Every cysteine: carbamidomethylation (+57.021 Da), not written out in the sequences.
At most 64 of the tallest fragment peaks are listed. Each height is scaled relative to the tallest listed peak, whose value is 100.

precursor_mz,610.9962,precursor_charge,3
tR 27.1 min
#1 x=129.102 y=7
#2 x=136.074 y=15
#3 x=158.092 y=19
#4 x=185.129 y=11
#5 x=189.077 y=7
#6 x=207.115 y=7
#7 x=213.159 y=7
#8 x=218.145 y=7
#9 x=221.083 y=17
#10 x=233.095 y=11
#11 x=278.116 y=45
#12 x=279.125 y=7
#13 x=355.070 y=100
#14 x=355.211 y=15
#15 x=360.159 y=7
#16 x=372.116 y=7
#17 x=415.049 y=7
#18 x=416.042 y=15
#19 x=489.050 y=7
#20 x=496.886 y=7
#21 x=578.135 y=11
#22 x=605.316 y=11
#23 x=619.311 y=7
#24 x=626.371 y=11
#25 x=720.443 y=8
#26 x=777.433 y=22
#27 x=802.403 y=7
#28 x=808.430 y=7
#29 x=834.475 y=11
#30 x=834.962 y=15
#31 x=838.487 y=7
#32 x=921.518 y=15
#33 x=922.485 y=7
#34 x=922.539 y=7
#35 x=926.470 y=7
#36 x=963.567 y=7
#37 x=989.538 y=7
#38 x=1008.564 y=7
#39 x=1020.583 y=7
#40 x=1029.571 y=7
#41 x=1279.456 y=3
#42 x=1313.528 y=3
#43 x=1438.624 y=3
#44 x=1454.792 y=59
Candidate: YNVPDFEKIVSIAHAK
How sure: 90%
Mods: none
Molecular formula: C85H131N21O24
Calculated mass: 1829.9676 Da
Error: -0.4 ppm
Matched intensity: 35%
Backbone bonds with an ion: 5 of 15
Explained peaks: {"129.10": "y1-H2O", "136.07": "Y immonium", "278.12": "b2", "355.21": "y3", "360.16": "b3-NH3", "605.32": "precursor-NH3+++", "626.37": "y6", "777.43": "y14++", "834.48": "y15++", "1454.79": "y13"}

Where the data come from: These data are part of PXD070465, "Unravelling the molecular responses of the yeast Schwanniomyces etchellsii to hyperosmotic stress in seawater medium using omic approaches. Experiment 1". Sample conditions: organism: Schwanniomyces etchellsii; strain: CECT 11406; material: yeast cells. The enzyme used for digestion was trypsin. The peptides were measured on TripleTOF 6600+.